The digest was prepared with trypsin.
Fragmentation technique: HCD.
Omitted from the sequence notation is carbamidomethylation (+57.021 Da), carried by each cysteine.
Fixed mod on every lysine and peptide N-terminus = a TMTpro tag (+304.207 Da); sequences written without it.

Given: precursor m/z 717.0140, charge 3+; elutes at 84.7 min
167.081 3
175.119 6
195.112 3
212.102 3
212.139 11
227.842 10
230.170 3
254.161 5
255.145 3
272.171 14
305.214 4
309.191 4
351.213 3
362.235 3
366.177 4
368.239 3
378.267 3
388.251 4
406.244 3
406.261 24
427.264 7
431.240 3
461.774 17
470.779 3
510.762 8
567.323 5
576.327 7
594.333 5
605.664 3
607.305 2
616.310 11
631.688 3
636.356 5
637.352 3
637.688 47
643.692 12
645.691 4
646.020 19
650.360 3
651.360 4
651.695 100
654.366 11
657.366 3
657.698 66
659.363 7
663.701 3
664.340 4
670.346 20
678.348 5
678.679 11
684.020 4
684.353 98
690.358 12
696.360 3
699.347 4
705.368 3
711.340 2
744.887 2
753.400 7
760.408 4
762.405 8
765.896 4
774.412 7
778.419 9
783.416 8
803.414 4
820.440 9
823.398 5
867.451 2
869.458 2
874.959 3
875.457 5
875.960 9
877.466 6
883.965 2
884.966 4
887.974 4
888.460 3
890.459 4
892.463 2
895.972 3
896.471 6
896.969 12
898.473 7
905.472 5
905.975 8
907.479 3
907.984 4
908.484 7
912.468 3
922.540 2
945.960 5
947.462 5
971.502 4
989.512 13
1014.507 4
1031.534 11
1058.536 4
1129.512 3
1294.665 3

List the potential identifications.
TPPPRS[+79.9663]PNPS[+79.9663]PERPR, probability 0.99

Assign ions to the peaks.
175.119 y1; 254.161 y2-18; 255.145 y2-17; 272.171 y2; 305.214 intact tag; 351.213 PPR internal; 378.267 a1; 406.261 b1; 427.264 b5^2+; 461.774 b6-98^2+; 510.762 b6^2+; 567.323 b8-98^2+; 607.305 b8-18^2+; 616.310 b8^2+; 636.356 y5-18; 654.366 y5; 684.353 p-98^3+; 699.347 b10-98^2+; 711.340 p-17^3+; 820.440 y7-98; 823.398 y14-98^2+; 922.540 b6-98; 1031.534 y9-98; 1129.512 y9

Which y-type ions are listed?
y1, y2, y5 and y9.

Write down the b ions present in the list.
b1, b5, b6 and b8.